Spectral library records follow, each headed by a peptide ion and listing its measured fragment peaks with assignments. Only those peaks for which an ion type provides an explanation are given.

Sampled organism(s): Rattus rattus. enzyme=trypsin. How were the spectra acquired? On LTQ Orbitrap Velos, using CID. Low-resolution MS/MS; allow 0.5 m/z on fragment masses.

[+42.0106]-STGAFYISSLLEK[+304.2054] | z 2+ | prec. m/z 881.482
359.35 13 b4
451.41 44 y1
506.26 26 b5
507.27 7 b5 isotope
562.33 15 y2-H2O
580.32 55 y2
581.37 11 y2 isotope
669.27 31 b6
670.22 11 b6 isotope
693.34 100 y3
694.34 23 y3 isotope
782.18 39 b7
783.23 17 b7 isotope
806.42 24 y4
807.37 9 y4 isotope
893.32 31 y5
894.35 11 y5 isotope
980.34 54 y6
981.29 27 y6 isotope
1256.83 11 y8
1257.78 7 y8 isotope
1311.62 7 b12
1457.76 13 y10-NH3
1458.72 10 y10-NH3 isotope
Estimated probability: 0.99

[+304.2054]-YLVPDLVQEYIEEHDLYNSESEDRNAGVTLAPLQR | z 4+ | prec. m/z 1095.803
468.30 53 b1
581.39 61 b2
680.49 100 b3
681.57 56 b3 isotope
892.66 31 b5
979.39 34 y18++
1005.61 38 b6
1006.74 22 b6 isotope
1060.96 42 y19++
1104.71 37 b7
1105.77 27 b7 isotope
1117.47 75 y20++
1174.89 73 y21++
1243.38 73 y22++
1295.75 22 y12
1307.94 28 y23++
1360.41 29 b33+++
1372.50 51 y24++
1428.99 47 y25++
1510.57 31 y26++
1639.06 28 y28++
Estimated probability: 0.99